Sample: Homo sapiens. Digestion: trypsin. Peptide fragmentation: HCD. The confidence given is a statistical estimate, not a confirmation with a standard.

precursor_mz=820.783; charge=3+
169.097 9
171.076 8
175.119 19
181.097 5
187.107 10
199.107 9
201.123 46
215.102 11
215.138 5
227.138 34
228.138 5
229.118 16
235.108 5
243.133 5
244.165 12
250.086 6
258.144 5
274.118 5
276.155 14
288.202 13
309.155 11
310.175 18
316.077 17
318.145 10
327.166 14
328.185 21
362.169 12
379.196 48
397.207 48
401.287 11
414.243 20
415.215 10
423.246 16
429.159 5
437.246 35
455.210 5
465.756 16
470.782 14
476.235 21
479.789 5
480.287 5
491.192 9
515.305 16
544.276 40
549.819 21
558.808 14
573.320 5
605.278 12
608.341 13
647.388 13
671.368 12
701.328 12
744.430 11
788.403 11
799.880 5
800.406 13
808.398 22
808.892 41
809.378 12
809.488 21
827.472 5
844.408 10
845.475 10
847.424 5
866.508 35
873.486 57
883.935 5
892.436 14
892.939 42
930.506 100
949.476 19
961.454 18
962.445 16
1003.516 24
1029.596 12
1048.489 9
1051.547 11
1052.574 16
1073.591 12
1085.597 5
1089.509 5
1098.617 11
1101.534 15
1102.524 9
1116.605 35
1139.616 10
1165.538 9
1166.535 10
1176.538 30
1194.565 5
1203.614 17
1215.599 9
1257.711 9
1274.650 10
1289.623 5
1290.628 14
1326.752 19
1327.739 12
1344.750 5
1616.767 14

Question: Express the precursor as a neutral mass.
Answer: With 1.00728 as the proton mass, (m/z − 1.00728) × 3 = 2459.327 Da.

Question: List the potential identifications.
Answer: DLPPSVHLLTLASWGPEM[Oxidation]VLLR
Confidence: 99%

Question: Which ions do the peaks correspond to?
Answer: 175.119 (y1); 201.123 (a2); 229.118 (b2); 288.202 (y2); 401.287 (y3); 437.246 (y7++); 465.756 (y8++); 647.388 (y5); 809.488 (y7-CH4SO); 866.508 (y8-CH4SO); 873.486 (y7); 930.506 (y8); 1073.591 (b10); 1139.616 (y10-CH4SO); 1203.614 (y10); 1257.711 (b12); 1274.650 (y11); 1326.752 (b13-H2O); 1344.750 (b13)